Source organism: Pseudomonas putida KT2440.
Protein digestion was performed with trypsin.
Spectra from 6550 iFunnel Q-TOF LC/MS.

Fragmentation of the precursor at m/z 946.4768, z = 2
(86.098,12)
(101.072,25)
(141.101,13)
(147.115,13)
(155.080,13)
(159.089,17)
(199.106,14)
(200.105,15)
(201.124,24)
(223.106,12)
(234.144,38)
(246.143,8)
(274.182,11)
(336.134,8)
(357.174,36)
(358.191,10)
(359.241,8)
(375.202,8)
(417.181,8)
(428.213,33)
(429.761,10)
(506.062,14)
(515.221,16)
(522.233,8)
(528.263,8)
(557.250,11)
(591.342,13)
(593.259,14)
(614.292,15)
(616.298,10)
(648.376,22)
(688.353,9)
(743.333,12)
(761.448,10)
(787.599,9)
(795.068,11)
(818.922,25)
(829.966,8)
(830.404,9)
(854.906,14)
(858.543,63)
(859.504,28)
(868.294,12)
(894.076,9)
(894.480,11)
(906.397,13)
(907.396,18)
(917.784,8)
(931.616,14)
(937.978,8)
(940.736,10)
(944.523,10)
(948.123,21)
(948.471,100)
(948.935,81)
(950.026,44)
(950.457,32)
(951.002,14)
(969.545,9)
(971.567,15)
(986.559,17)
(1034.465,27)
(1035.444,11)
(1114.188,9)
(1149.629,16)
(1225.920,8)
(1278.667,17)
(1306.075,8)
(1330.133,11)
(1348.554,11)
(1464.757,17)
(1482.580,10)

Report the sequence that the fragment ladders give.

Precursor m/z 946.4768, charge 2+, neutral mass 1890.939 Da.

Start at 19.018 (water plus a proton) and follow the y series from the C-terminus:
y1 147.115: +128.097 = K
y2 234.144: +87.029 = S
y ion 591.342: +357.198 = residues left unassigned
y ion 648.376: +57.034 = G
y ion 761.448: +113.072 = L/I
y ion 986.559: +225.111 = maybe P + Q; order not shown
y ion 1149.629: +163.070 = Y
y ion 1278.667: +129.038 = E
y ion 1464.757: +186.090 = W
From the last y ion to the whole peptide (MH+): 427.19 = residues left unassigned

b series read N-terminus first; origin at a proton (1.007):
b ion 357.174: +356.167 = residues left unassigned
b ion 428.213: +71.039 = A
b ion 614.292: +186.079 = W
b ion 743.333: +129.041 = E
b ion 906.397: +163.064 = Y
b ion 1034.465: +128.068 = Q

Between the cleavages of b 1034.465 and y 761.448, by the precursor mass: 97.04 = P

These steps get as far as (356.167 Da)AWEYQPLG(357.198 Da)SK, leaving the gaps open. L is written for L/I.

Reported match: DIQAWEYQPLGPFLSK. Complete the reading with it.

356.167 = DIQ (calculated 356.170)
357.198 = PFL (calculated 357.205)
The peptide's calculated mass is 1890.952 Da.

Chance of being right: 99%
Explained peaks: 86.098 imm(L/I); 101.072 imm(Q); 147.115 y1; 159.089 imm(W); 201.124 a2; 234.144 y2; 357.174 b3; 428.213 b4; 429.761 y8++; 515.221 int(QAWE); 591.342 y5; 614.292 b5; 648.376 y6; 743.333 b6; 761.448 y7; 906.397 b7; 937.978 precursor-NH3++; 969.545 y9-NH3; 986.559 y9; 1034.465 b8; 1149.629 y10; 1278.667 y11; 1464.757 y12